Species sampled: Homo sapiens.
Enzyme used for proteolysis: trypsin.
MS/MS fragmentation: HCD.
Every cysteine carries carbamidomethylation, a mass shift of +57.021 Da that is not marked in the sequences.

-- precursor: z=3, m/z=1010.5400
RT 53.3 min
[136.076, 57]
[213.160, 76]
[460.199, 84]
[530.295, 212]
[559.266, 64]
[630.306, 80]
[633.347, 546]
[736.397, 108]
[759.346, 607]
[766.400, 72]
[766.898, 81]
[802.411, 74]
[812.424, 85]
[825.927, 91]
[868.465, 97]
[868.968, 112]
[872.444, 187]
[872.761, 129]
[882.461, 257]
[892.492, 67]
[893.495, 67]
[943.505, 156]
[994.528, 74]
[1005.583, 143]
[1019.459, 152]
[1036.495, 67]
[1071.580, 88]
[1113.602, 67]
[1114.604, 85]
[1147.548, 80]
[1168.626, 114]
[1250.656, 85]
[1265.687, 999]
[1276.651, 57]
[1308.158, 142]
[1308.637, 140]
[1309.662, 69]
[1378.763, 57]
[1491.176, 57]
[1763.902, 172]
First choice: GRMDVAEPYKVYQLLPPGIVSGQPGTQK isolated at M+1
Confidence: fairly high, 90%
Other contenders: none close
Modifications: none | Share of listed intensity explained: 66% | Precursor neutral mass: 3028.598 Da (M+1 peak) | Order not shown by the fragments: G1-D4, P8-Y9, V11-L14, G18-V20, S21-Q23, P24-K28
Marked peaks: 1265.69 y13 | 759.35 b7 | 633.35 y13^2 | 882.46 b15^2 | 530.30 y5 | 1763.90 b15 | 1019.46 b9 | 1005.58 y19^2 | 1168.63 y12 | 825.93 b14^2 | 1071.58 y11 | 460.20 b4 | 630.31 b6 | 1147.55 b10 | 213.16 internal-IV | 802.41 y8 | 559.27 b5 | 1378.76 y14 | 136.08 imm(Y)